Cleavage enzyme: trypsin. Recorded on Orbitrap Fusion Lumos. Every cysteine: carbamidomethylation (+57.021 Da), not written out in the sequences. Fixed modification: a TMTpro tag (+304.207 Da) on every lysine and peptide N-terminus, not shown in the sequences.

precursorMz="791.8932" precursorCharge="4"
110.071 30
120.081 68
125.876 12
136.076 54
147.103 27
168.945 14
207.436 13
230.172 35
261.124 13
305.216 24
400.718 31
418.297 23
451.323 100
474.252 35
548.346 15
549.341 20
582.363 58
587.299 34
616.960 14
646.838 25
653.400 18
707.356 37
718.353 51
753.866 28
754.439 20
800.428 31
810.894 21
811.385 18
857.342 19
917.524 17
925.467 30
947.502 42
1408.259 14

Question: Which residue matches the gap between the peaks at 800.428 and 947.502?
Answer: A residue mass of 147.068, that of phenylalanine (F), matches the observed gap of 147.074.

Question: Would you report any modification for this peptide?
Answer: No reportable modification.

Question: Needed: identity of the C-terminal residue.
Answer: K (lysine).

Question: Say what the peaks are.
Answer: 451.32 -> y1, 582.36 -> y2, 653.40 -> y3, 754.44 -> y4, 917.52 -> y5, 548.35 -> b3, 800.43 -> b5, 400.72 -> b5^2, 947.50 -> b6, 474.25 -> b6^2, 587.30 -> b8^2, 718.35 -> b10^2, 753.87 -> b11^2, 810.89 -> b12^2, 110.07 -> H immonium, 120.08 -> F immonium, 136.08 -> Y immonium, 305.22 -> intact tag

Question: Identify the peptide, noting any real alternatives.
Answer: GSVHDFPEFDANQDAEALYTAMK, 0.99

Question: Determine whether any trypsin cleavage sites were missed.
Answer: Missed cleavages: none.